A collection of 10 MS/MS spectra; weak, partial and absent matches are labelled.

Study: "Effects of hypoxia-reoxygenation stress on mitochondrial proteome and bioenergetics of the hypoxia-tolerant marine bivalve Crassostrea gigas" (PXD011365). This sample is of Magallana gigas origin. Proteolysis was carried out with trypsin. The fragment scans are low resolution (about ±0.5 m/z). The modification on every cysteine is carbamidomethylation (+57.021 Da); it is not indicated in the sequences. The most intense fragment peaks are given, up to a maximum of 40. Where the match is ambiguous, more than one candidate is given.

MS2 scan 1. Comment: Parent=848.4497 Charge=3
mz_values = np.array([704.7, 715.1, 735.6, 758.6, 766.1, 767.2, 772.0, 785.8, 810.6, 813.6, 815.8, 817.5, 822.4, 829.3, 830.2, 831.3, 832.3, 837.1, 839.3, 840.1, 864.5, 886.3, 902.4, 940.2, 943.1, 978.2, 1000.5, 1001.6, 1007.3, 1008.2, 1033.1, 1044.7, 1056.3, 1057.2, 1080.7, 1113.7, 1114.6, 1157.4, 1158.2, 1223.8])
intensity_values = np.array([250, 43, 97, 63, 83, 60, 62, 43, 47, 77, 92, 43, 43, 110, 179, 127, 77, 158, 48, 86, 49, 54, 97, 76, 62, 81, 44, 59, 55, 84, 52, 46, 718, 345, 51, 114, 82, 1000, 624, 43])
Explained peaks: 704.7 is y19+++ | 735.6 is y13++ | 815.8 is y22+++ | 829.3 is y15++ | 943.1 is y17++ | 1056.3 is y19++ | 1113.7 is y20++ | 1157.4 is y21++
Putative peptide: VMSDPENLSTFINRPALAVFPPK
Chance of being right: 90%
Cleavages seen: 7 of 22
Organism: Magallana gigas

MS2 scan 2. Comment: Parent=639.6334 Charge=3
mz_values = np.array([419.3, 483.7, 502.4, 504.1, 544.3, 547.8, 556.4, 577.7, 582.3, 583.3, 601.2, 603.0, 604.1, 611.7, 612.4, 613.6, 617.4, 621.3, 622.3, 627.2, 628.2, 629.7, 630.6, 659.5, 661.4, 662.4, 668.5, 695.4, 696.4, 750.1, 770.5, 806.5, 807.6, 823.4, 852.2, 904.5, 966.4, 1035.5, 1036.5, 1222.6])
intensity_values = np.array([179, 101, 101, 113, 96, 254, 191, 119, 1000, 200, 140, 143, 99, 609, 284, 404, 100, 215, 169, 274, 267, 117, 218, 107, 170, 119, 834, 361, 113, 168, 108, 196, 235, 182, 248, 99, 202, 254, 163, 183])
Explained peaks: 419.3 is y3 | 483.7 is b8++ | 544.3 is b5 | 556.4 is y8++ | 582.3 is y4 | 583.3 is y4 isotope | 603.0 is b10-H2O++ | 611.7 is b10++ | 629.7 is y9++ | 659.5 is b6 or b11-H2O++ | 668.5 is b11++ | 695.4 is y5 | 696.4 is y5 isotope | 750.1 is b12++ | 806.5 is b7 | 807.6 is b13++ | 823.4 is y6 | 966.4 is b8 | 1222.6 is b10
Putative peptide: YPGLLDFCQQLYDER
Chance of being right: 99%
Cleavages seen: 9 of 14

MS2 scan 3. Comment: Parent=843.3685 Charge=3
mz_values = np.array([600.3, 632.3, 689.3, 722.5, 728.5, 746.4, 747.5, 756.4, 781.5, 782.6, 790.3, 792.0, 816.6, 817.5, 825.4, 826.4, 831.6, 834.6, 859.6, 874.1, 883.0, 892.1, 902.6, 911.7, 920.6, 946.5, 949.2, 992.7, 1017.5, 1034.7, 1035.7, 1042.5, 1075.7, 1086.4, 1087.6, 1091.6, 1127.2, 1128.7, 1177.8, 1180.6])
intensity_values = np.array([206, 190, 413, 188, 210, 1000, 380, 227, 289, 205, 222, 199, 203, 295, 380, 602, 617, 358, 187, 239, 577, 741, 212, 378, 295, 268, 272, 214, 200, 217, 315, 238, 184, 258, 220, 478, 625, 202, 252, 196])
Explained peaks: 632.3 is y5 | 689.3 is y6 | 728.5 is y7-H2O | 746.4 is y7 | 747.5 is y7 isotope | 792.0 is b14++ | 826.4 is b15-H2O++ | 859.6 is y8 | 883.0 is b16-H2O++ | 892.1 is b16++ | 920.6 is b17++ | 946.5 is y9 | 949.2 is b18++ | 1091.6 is b20++ | 1127.2 is b21++ | 1177.8 is b22++ | 1180.6 is y11
Putative peptide: GFCTGHEPDSMEFSSLGGWVATR
Chance of being right: 90%
Cleavages seen: 9 of 22

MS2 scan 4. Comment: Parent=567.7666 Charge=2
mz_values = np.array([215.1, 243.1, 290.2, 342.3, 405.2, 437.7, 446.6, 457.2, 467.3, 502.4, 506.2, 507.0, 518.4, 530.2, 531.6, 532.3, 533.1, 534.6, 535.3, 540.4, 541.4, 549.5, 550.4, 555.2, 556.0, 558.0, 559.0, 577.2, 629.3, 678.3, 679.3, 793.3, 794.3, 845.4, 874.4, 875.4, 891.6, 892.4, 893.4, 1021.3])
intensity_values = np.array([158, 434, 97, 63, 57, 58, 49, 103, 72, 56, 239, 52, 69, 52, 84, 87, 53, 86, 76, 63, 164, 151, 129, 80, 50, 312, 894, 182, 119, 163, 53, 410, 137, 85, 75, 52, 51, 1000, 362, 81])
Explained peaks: 215.1 is a2 | 243.1 is b2 | 290.2 is y2 | 342.3 is b3 | 405.2 is y3 | 437.7 is y8-H2O++ | 446.6 is y8++ | 457.2 is b4 | 506.2 is y4 | 507.0 is y4 isotope | 530.2 is a5 | 559.0 is parent-H2O++ | 577.2 is y5 | 629.3 is b6 | 678.3 is y6 | 679.3 is y6 isotope | 793.3 is y7 | 794.3 is y7 isotope | 845.4 is b8 | 874.4 is y8-H2O | 892.4 is y8 | 893.4 is y8 isotope | 1021.3 is y9
Putative peptide: IEVDTATDDR
Chance of being right: 99%
Cleavages seen: 8 of 9

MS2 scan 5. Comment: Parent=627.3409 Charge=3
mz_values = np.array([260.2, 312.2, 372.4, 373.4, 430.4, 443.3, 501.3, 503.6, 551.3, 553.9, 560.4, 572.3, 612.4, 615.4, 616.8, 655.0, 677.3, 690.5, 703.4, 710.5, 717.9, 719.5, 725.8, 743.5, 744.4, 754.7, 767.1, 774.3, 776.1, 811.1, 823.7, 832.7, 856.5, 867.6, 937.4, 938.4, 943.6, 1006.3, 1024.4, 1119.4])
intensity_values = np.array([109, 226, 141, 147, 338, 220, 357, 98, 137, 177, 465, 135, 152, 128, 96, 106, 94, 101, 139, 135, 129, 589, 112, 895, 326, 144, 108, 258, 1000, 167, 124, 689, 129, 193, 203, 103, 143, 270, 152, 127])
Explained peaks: 260.2 is y2 | 312.2 is b3-H2O | 372.4 is y7++ | 373.4 is y3 | 430.4 is y4 | 443.3 is b4 | 501.3 is y5 | 553.9 is y10++ | 560.4 is b10-H2O++ | 572.3 is b5 | 612.4 is y6-H2O | 616.8 is b11-H2O++ | 655.0 is y12++ | 690.5 is b12++ | 703.4 is b6 | 710.5 is y13-H2O++ | 719.5 is y13++ | 725.8 is b13++ | 743.5 is y7 | 744.4 is y7 isotope | 754.7 is b14++ | 767.1 is y14-H2O++ | 774.3 is b7 | 776.1 is y14++ | 811.1 is b15++ | 832.7 is y15++ | 856.5 is y8 | 867.6 is b16++ | 937.4 is b8 | 938.4 is b8 isotope | 943.6 is y9 | 1024.4 is b9
Putative peptide: DTLIEMAYSLIEAGLIK
Chance of being right: 99%
Cleavages seen: 14 of 16

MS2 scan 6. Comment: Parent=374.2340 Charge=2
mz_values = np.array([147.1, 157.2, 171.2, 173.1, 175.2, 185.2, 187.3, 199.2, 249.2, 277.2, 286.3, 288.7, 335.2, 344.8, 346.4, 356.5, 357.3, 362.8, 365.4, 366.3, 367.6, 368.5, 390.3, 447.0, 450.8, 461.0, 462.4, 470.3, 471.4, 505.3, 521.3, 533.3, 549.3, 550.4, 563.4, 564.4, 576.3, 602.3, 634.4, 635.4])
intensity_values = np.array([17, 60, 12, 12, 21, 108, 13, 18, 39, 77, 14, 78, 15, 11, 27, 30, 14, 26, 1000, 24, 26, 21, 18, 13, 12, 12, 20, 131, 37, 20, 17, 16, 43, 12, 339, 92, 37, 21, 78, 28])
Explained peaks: 157.2 is a2 | 185.2 is b2 | 365.4 is parent-H2O++ | 563.4 is y5 | 564.4 is y5 isotope | 634.4 is y6 | 635.4 is y6 isotope
Putative peptide: IATTLTK
Chance of being right: 45%
Runners-up: LATTLTK (prob. 45%)
I/L variants: identical fragment masses.

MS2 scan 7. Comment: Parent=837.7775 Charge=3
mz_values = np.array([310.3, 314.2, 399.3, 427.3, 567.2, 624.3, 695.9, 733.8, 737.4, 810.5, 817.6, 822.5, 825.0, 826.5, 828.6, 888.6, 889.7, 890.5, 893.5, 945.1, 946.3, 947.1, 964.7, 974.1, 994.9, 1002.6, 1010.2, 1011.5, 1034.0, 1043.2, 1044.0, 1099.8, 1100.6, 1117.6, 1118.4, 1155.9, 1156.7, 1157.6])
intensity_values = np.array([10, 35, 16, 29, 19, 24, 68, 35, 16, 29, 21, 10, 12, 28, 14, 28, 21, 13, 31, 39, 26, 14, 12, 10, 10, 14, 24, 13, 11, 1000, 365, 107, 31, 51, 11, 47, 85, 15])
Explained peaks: 314.2 is b3 | 427.3 is b4 | 695.9 is y18+++ | 893.5 is y15++ | 1043.2 is y18++ | 1099.8 is y19++
Putative peptide: AELLPSDVTALVFQRPTTFDYK
Chance of being right: 90%
Cleavages seen: 3 of 21

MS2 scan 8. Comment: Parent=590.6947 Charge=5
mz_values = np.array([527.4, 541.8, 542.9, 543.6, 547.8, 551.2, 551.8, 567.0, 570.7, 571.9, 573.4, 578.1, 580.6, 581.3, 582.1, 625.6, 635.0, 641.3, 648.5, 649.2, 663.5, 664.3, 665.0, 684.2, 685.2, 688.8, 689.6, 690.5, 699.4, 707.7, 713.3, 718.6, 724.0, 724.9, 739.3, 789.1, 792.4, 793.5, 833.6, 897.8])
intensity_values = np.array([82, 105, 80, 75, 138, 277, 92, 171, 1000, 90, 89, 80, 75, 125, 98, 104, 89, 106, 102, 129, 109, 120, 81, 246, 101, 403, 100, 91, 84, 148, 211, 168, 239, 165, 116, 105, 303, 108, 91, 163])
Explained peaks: 527.4 is y5 | 543.6 is y15+++ | 664.3 is y6
Putative peptide: TPCGAVGHGALYHSQSPEAFFAHIPGIK
Chance of being right: 90%
Cleavages seen: 3 of 27

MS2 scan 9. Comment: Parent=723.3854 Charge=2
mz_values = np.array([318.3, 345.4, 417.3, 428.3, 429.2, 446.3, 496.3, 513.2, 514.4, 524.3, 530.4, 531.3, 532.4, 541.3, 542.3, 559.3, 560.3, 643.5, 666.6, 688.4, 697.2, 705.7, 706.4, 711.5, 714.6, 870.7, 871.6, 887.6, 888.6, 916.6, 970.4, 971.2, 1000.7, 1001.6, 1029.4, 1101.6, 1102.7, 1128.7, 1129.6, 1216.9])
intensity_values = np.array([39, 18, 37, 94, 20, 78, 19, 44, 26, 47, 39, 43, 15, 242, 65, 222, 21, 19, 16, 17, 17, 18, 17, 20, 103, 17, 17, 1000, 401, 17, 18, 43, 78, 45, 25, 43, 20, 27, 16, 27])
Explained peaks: 318.3 is y3 | 417.3 is y4 | 428.3 is b4-H2O | 446.3 is b4 | 530.4 is y5 | 531.3 is a5 | 541.3 is b5-H2O | 559.3 is b5 | 560.3 is b5 isotope | 714.6 is parent-H2O++ | 887.6 is y8 | 888.6 is y8 isotope | 1000.7 is y9 | 1101.6 is y10 | 1102.7 is y10 isotope | 1128.7 is b10 | 1129.6 is b10 isotope | 1216.9 is y11
Putative peptide: NDDTIPFLLVGNK
Chance of being right: 99%
Cleavages seen: 7 of 12

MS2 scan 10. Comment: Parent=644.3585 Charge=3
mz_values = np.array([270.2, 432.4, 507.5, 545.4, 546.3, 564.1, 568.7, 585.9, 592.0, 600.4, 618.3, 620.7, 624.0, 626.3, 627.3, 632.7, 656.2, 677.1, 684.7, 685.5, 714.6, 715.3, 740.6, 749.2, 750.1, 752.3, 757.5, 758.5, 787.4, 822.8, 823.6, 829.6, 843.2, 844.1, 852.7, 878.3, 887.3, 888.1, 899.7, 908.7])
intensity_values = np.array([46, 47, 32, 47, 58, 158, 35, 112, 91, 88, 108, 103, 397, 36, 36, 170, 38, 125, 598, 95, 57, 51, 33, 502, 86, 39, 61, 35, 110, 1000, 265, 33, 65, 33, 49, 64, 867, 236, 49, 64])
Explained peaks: 270.2 is b3-H2O | 432.4 is y4 | 507.5 is y9++ | 545.4 is y5 | 546.3 is b5-H2O | 564.1 is y10++ or b5 | 592.0 is y16+++ | 620.7 is y11++ | 656.2 is y12++ | 684.7 is y13++ | 749.2 is y14++ | 787.4 is b8-H2O | 822.8 is y15++ | 829.6 is y7 | 887.3 is y16++
Putative peptide: GTEFEGAIIALFHLLATK
Chance of being right: 99%
Cleavages seen: 10 of 17